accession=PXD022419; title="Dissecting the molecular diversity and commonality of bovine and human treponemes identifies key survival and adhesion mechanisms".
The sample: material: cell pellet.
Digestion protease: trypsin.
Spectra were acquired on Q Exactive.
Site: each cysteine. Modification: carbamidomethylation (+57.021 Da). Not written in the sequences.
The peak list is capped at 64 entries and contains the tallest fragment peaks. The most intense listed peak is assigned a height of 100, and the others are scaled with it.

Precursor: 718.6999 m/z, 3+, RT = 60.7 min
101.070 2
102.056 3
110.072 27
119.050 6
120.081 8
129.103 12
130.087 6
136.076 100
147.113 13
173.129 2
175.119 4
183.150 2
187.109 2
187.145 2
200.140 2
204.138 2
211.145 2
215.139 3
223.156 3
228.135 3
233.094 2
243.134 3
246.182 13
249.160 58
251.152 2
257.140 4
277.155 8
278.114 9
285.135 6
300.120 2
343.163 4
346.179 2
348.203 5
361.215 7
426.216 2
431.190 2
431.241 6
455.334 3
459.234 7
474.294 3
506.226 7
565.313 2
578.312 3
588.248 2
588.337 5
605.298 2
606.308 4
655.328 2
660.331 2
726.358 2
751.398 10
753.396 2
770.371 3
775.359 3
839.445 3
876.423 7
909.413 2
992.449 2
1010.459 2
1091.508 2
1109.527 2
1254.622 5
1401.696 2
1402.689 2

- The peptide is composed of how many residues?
  18 amino acid residues.

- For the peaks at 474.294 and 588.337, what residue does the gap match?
  Observed difference: 114.043. Matching residue: asparagine (N). Residue mass: 114.043.

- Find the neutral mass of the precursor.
  Computed: 2153.078 Da. Method: (m/z − 1.00728) × 3.

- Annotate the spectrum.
  136.076 (Imm-Y); 249.160 (a2); 110.072 (Imm-H); 246.182 (y2); 147.113 (y1); 129.103 (y1-H2O); 751.398 (y6); 278.114 (internal YN); 277.155 (b2); 120.081 (Imm-F); 506.226 (internal YNID); 285.135 (internal HF); 130.087 (y1-NH3); 348.203 (internal PLH); 1254.622 (y11); 588.337 (y5); 257.140 (internal HF-CO); 343.163 (internal NID); 474.294 (y4); 102.056 (Imm-E); 228.135 (internal NI); 223.156 (internal LH-CO); 215.139 (internal IE-CO); 243.134 (internal IE); 200.140 (internal NI-CO); 1402.689 (y12 13C); 183.150 (internal PL-CO); 251.152 (internal LH); 1401.696 (y12); 753.396 (b6); 211.145 (internal PL)

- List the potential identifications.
  YIEPLHFSTDTVYNIDVK
Confidence: secure

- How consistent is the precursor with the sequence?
  The calculated m/z comes out at 718.6966, for an error of +4.5 ppm.

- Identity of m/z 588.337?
  m/z 588.337 is due to y5, that is, the last 5 residues (NIDVK), charge 1+.